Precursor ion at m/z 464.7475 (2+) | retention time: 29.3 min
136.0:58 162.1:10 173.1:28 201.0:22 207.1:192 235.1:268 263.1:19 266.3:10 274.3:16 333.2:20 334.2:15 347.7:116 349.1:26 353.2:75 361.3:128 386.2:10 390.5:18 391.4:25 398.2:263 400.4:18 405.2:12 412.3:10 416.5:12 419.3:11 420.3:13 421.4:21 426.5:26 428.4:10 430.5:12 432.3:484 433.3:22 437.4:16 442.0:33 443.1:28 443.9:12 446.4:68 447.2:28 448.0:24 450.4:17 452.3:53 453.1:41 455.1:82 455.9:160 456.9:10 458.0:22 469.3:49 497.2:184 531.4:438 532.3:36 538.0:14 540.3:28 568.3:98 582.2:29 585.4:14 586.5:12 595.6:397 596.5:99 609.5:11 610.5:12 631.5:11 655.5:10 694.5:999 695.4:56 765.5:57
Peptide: YAYVASVR (0.99)
PTMs: none
Precursor error: -1.0 ppm
Share of listed intensity explained: 70%
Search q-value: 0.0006
Observed mass: 927.480 Da
Fragment ions:
a2: 207.1
b2: 235.1
y6^2: 347.7
y3: 361.3
b3: 398.2
y4: 432.3
y4+i: 433.3
precursor-H2O^2: 455.9
a4: 469.3
b4: 497.2
y5: 531.4
y5+i: 532.3
a5: 540.3
b5: 568.3
y6: 694.5
y6+i: 695.4
y7: 765.5

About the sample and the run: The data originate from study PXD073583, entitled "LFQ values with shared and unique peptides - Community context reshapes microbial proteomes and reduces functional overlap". Experimental condition: medium: YCFA medium. Digestion: trypsin. Method used for fragmentation: CID. MS2 resolution: low (0.5 m/z tolerance).